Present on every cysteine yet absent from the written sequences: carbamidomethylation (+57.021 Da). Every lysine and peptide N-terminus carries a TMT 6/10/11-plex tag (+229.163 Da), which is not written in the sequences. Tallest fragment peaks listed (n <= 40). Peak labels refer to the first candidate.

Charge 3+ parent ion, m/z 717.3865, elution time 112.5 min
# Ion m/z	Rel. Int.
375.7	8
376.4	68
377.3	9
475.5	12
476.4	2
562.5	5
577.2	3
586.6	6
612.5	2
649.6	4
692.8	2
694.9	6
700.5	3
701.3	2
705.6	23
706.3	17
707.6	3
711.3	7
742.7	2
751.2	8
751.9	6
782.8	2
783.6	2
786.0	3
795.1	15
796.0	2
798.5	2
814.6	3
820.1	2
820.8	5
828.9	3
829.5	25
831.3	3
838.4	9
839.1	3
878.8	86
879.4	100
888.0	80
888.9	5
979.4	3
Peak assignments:
376.4	y1+ +K
475.5	y2+ +V
562.5	y3+ +S
649.6	y4+ +S
586.6	b9++
795.1	b13++
838.4	b14++ +S
888.0	b15++ +V
829.5	b14-H2O++
879.4	b15-H2O++
377.3	y1+ isotope
476.4	y2+ isotope
Best match: AQEAIENSVGCLSSVK
Posterior probability: 0.90
Mods: only the fixed ones
Calculated mass: 2149.1455 Da
Backbone bonds with an ion: 5 of 15
Organism: Sparus aurata
Order not shown by the fragments: A1-V9, G10-L12

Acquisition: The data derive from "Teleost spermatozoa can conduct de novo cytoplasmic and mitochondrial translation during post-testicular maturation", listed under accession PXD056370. Organism of origin: Sparus aurata. The proteins underwent trypsin digestion. Fragmentation: CID. The fragment scans are low resolution (about ±0.5 m/z).